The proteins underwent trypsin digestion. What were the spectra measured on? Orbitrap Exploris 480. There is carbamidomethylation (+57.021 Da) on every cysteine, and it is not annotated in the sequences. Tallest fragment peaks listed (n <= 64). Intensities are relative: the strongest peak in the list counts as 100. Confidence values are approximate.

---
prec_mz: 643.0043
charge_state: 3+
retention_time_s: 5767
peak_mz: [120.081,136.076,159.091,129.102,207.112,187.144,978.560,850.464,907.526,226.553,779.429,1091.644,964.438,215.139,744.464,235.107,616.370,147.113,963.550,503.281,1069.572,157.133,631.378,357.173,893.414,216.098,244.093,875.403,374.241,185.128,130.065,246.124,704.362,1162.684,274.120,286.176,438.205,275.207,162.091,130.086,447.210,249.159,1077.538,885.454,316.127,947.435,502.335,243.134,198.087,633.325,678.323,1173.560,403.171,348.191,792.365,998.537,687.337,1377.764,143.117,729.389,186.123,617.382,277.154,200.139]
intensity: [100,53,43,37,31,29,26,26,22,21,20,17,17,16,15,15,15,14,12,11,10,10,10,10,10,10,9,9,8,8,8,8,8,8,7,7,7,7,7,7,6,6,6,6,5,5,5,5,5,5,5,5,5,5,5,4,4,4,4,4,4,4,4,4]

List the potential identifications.
  KFSWENTALAYLENIK: 99%

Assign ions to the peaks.
imm(F) 120.081, y1-H2O 129.102, y1-NH3 130.086, imm(Y) 136.076, y1 147.113, int. AL-CO 157.133, imm(W) 159.091, int. AL 185.128, int. NT-H2O 198.087, int. FS-CO 207.112, int. LE-CO 215.139, int. NT 216.098, int. FS 235.107, int. LE 243.134, int. EN 244.093, int. SW-CO 246.124, int. YL-CO 249.159, int. SW 274.120, int. YL 277.154, int. TAL 286.176, int. WE 316.127, int. LAY 348.191, y3 374.241, b7-H2O²⁺ 438.205, b7²⁺ 447.210, y4 503.281, y5 616.370, b5 678.323, y6 779.429, b6 792.365, y7 850.464, b7-H2O 875.403, b7 893.414, y8 963.550, b9 1077.538